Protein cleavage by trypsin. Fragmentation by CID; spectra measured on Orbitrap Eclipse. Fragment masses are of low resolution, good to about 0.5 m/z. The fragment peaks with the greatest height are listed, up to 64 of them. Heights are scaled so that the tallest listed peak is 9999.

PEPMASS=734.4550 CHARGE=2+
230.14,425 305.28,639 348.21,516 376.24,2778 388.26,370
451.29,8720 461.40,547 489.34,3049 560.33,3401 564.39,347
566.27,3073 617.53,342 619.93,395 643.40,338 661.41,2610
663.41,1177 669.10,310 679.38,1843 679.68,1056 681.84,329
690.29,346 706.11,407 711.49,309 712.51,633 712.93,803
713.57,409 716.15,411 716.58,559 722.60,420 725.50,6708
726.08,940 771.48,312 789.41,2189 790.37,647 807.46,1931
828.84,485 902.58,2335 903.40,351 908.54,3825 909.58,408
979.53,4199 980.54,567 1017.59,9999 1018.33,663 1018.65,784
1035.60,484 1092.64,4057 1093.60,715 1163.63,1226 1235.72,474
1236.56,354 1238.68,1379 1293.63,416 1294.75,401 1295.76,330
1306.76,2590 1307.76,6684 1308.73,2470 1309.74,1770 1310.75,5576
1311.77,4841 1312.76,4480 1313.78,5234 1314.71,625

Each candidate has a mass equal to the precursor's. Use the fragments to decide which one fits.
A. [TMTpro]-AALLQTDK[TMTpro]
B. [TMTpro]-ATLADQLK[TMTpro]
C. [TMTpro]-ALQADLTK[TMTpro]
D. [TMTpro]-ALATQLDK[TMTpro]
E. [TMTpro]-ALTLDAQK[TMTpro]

[TMTpro]-ALATQLDK[TMTpro], choice D. Matched b and y ions by option: 8 for A, 7 for B, 7 for C, 14 for D and 6 for E.

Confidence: confident
Marked peaks:
451.29	y1
566.27	y2
679.38	y3
807.46	y4
908.54	y5
979.53	y6
1092.64	y7
376.24	b1
489.34	b2
560.33	b3
661.41	b4
789.41	b5
902.58	b6
1017.59	b7
643.40	b4-H2O
771.48	b5-H2O
348.21	a1
461.40	a2
725.50	precursor-H2O^2+
903.40	b6 isotope
909.58	y5 isotope
980.54	y6 isotope
1093.60	y7 isotope